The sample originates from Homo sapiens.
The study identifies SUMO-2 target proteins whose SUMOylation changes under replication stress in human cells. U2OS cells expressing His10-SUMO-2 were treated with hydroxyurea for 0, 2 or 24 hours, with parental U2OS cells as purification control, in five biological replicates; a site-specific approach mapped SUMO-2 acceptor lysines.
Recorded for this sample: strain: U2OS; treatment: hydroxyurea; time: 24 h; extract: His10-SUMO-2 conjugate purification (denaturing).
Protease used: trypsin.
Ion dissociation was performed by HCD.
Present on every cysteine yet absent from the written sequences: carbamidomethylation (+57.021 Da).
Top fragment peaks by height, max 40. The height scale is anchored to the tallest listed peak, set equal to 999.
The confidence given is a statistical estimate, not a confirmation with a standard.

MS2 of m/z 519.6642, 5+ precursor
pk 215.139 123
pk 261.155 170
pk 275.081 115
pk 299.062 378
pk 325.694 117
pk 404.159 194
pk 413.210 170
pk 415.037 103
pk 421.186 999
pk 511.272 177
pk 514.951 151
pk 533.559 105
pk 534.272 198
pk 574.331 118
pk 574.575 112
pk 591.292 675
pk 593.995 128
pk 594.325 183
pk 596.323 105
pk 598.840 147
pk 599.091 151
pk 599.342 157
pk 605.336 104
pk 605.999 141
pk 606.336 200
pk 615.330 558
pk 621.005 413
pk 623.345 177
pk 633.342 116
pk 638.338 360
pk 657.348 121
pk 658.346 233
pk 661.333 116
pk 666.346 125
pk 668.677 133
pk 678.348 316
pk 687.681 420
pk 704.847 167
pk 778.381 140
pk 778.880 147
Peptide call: RDRHIM[Oxidation]LTFSLRPFGCGICNK (prob. 99%)
Molecular formula: C111H180N36O30S3
Calculated mass: 2593.2828 Da
Precursor mass error: +0.7 ppm
Intensity explained: 54%
Backbone bonds with an ion: 11 of 20
Protein: Zinc finger and BTB domain-containing protein 9 (ZBTB9, Q96C00)
Residues: 398-418
Protein's organism: Homo sapiens
Order not fixed by the main ion series: R1-M6, L7-T8, L11-R12, P13-F14, N20-K21
Annotated peaks:
pk 215.139 123 [int(LT)]
pk 261.155 170 [y2]
pk 275.081 115 [int(CN)]
pk 299.062 378 [?]
pk 325.694 117 [?]
pk 404.159 194 [y3-NH3]
pk 413.210 170 [b6 2+]
pk 415.037 103 [?]
pk 421.186 999 [y3]
pk 511.272 177 [b8-H2O 2+]
pk 514.951 151 [b12 3+]
pk 533.559 105 [?]
pk 534.272 198 [y4]
pk 574.331 118 [?]
pk 574.575 112 [?]
pk 591.292 675 [y5]
pk 593.995 128 [?]
pk 594.325 183 [?]
pk 596.323 105 [b14 3+]
pk 598.840 147 [?]
pk 599.091 151 [?]
pk 599.342 157 [?]
pk 605.336 104 [?]
pk 605.999 141 [?]
pk 606.336 200 [?]
pk 615.330 558 [b15 3+]
pk 621.005 413 [?]
pk 623.345 177 [?]
pk 633.342 116 [?]
pk 638.338 360 [?]
pk 657.348 121 [?]
pk 658.346 233 [?]
pk 661.333 116 [y11 2+]
pk 666.346 125 [?]
pk 668.677 133 [b16 3+]
pk 678.348 316 [?]
pk 687.681 420 [b17 3+]
pk 704.847 167 [y12 2+]
pk 778.381 140 [y13 2+]
pk 778.880 147 [y13 2+ M+1]